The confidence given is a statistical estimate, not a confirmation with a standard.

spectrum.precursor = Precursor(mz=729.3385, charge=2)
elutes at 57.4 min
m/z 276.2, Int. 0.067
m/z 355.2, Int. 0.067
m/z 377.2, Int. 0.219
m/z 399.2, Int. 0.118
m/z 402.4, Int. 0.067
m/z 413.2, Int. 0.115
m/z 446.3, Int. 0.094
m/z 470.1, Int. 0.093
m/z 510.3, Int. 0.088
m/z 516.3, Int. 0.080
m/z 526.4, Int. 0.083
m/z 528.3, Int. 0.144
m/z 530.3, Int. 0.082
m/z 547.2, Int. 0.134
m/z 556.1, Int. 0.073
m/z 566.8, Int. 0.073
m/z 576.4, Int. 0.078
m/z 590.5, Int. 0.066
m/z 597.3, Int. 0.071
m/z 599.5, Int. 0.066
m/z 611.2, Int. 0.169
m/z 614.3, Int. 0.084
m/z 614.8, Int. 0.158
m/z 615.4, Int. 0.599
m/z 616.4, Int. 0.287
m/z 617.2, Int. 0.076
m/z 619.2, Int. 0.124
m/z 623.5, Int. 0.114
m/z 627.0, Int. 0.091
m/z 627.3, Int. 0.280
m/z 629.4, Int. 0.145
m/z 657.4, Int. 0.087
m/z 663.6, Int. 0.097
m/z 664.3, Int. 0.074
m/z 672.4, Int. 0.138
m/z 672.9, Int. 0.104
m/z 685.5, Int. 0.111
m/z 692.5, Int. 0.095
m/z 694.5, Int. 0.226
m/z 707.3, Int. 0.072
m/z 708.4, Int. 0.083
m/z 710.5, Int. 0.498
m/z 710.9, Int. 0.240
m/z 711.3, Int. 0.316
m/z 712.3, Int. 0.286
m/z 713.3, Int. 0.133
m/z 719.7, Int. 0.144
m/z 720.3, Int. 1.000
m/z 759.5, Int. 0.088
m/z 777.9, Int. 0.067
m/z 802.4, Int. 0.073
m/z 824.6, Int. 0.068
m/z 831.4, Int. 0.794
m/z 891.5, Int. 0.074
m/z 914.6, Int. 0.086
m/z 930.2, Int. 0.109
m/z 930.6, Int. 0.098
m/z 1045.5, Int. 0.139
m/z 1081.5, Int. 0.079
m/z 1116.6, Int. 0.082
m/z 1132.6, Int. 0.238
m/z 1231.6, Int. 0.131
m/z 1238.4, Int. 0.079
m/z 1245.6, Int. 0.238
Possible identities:
1. LVEGMSM[Oxidation]M[Oxidation]GLTTR: toss-up, 55%
2. LVEGM[Oxidation]SMM[Oxidation]GLTTR: toss-up, 40%
Neutral mass: 1456.662 Da
Identified fragments (first sequence):
720.3 → precursor-H2O²⁺
1245.6 → y11
377.2 → y3
547.2 → y5
399.2 → b4
623.5 → y11²⁺
672.9 → y12²⁺
530.3 → b5
1081.5 → b10
276.2 → y2

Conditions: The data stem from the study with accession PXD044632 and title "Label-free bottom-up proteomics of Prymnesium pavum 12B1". The analysed material came from Prymnesium parvum. Conditions of this sample: strain: 12B1; material: lyophilized cell pellet; extract: tryptic peptides (urea/SDS lysate). Protease used: trypsin. The fragmentation method was CID, and the measurements were made on Orbitrap Fusion. MS2 resolution: low (0.5 m/z tolerance).